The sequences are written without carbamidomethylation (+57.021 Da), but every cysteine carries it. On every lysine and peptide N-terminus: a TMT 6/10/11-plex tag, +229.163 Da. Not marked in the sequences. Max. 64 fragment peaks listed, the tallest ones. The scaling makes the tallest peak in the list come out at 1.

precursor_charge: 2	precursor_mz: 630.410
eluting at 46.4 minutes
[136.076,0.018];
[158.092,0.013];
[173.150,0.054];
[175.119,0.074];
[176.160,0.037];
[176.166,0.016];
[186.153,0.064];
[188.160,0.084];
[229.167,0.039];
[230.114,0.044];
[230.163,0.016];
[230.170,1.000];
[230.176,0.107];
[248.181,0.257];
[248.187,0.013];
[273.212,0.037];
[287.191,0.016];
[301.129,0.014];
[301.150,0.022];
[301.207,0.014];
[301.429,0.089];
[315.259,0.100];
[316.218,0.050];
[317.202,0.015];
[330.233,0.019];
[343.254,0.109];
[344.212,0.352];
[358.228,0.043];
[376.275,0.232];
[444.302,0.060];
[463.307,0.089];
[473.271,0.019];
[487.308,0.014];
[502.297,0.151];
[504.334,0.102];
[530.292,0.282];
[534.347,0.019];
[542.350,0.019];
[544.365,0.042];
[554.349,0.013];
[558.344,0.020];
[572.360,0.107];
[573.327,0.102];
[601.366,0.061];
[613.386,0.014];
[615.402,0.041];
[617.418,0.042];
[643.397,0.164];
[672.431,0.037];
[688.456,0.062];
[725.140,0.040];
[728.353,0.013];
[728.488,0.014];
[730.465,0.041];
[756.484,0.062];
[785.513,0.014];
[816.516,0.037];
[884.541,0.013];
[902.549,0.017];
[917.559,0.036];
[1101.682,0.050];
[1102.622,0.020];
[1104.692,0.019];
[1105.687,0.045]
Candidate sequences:
1) ITQALQK (0.75)
2) LTQAIQK (0.10)
3) LTQALQK (0.10)
Neutral mass: 1258.805 Da
Assigned peaks for the first candidate: intact tag at 230.170 | int TQA at 301.150 | a1 at 315.259 | b1 at 343.254 | y1 at 376.275 | b2 at 444.302 | y2-NH3 at 487.308 | y2 at 504.334 | a3 at 544.365 | b3-H2O at 554.349 | b3 at 572.360 | a4 at 615.402 | y3 at 617.418 | b4 at 643.397 | y4 at 688.456 | a5 at 728.488 | b5 at 756.484 | y5 at 816.516 | b6 at 884.541 | y6 at 917.559

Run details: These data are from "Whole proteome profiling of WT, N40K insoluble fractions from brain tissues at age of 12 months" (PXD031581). This sample is of Mus musculus origin. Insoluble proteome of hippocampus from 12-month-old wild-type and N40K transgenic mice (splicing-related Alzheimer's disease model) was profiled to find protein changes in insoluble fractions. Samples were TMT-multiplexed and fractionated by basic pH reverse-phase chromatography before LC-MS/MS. Sample details: run type: fraction series; material: hippocampus; time: 12 months of age; extract: RIPA-insoluble fraction (8 M urea, 2% SDS); tmt mix: wild type and N40K transgenic; fraction: 25. Cleavage enzyme: trypsin. The mass spectrometer used was Q Exactive HF, with HCD as the fragmentation method.